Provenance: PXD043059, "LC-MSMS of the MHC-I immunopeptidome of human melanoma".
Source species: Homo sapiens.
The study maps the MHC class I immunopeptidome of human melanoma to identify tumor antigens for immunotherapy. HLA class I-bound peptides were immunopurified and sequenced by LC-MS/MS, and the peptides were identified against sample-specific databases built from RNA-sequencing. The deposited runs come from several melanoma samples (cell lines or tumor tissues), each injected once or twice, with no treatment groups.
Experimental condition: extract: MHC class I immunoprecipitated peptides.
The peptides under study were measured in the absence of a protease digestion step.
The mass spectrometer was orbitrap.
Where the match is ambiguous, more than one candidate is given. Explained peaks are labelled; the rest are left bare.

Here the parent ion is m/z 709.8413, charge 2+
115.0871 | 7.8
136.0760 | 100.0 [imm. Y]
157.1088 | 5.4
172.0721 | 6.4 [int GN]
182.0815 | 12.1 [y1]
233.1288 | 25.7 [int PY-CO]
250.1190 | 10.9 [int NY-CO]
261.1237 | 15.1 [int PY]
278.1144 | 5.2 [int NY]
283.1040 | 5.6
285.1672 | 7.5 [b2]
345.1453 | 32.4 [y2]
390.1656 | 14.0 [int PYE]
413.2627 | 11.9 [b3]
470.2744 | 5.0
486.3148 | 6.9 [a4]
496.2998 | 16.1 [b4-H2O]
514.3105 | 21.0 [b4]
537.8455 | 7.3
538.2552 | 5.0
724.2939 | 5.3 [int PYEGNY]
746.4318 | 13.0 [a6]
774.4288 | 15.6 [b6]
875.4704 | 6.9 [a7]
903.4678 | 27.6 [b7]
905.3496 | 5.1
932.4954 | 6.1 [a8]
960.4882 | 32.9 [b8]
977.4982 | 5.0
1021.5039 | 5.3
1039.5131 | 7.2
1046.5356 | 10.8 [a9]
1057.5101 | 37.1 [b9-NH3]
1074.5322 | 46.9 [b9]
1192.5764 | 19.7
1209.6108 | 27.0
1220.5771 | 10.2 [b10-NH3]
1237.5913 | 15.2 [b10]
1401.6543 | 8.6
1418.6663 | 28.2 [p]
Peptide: RQKTPYEGNYY 99%
Formula: C64H91N17O20 | Calculated mass: 1417.6626 Da | Explained intensity: 83% | Protein: Zinc finger protein 484 (ZNF484, Q5JVG2) | Protein positions: 318-328 | Taxon: Homo sapiens | Neutral mass: 1417.668 Da | Residues whose order the peaks leave open: R1-Q2, P5-Y6